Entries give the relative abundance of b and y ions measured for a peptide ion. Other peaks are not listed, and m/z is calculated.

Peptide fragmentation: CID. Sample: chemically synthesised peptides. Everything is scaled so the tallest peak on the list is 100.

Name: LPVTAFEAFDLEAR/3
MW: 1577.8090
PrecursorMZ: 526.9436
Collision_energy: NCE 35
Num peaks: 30
175.1190 9 y1
188.1030 1 y3^2+
211.1441 5 b2
244.6450 9 y4^2+
246.1561 13 y2
302.1585 10 y5^2+
310.2125 63 b3
375.1987 58 y3
375.6927 58 y6^2+
411.2112 18 y7^2+
411.2602 18 b4
475.7325 11 y8^2+
482.2973 42 b5
488.2827 70 y4
549.2667 17 y9^2+
584.7853 7 y10^2+
603.3097 100 y5
629.3657 10 b6
635.3091 2 y11^2+
684.8433 1 y12^2+
733.3698 8 y13^2+
750.3781 22 y6
758.4083 10 b7
821.4152 7 y7
829.4454 15 b8
950.4578 1 y8
976.5139 3 b9
1091.5408 8 b10
1204.6249 1 b11
1333.6675 1 b12

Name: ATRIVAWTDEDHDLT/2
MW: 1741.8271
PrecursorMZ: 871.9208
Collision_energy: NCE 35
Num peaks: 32
329.1932 1 b3
348.1765 1 y3
442.2773 1 b4
450.2585 1 b8^2+
485.2354 2 y4
541.3456 7 b5
566.2331 1 y9^2+
572.2933 1 b10^2+
600.2624 2 y5
612.3828 8 b6
629.8068 1 b11^2+
651.2858 1 y11^2+
698.3362 10 b12^2+
729.3050 4 y6
755.8497 100 b13^2+
785.8784 1 y13^2+
798.4621 27 b7
812.3917 81 b14^2+
836.4023 1 y14^2+
844.3319 5 y7
899.5098 5 b8
945.3796 6 y8
1014.5367 14 b9
1131.4589 4 y9
1143.5793 6 b10
1202.4960 6 y10
1258.6062 11 b11
1301.5645 1 y11
1395.6652 1 b12
1414.6486 1 y12
1510.6921 1 b13
1623.7761 1 b14

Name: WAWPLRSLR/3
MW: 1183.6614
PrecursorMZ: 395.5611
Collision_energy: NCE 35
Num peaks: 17
144.6051 1 y2^2+
175.1190 1 y1
188.1212 1 y3^2+
258.1237 18 b2
266.1717 3 y4^2+
288.2030 1 y2
322.7137 2 y5^2+
371.2401 96 y6^2+
375.2350 5 y3
405.7241 1 b6^2+
444.2030 3 b3
449.2401 1 b7^2+
464.2798 100 y7^2+
499.7983 72 y8^2+
531.3362 1 y4
644.4202 1 y5
897.4730 1 b7

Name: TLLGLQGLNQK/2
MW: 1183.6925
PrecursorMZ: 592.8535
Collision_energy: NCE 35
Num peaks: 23
215.1390 14 b2
275.1714 3 y2
328.2231 10 b3
344.1928 1 y6^2+
385.2445 5 b4
389.2143 45 y3
400.7349 1 y7^2+
429.2456 1 y8^2+
485.7876 100 y9^2+
498.3286 19 b5
502.2984 4 y4
542.3297 4 y10^2+
559.3198 40 y5
626.3872 15 b6
683.4086 3 b7
687.3784 36 y6
796.4927 26 b8
800.4625 11 y7
857.4839 53 y8
910.5356 6 b9
970.5680 37 y9
1038.5942 6 b10
1083.6521 1 y10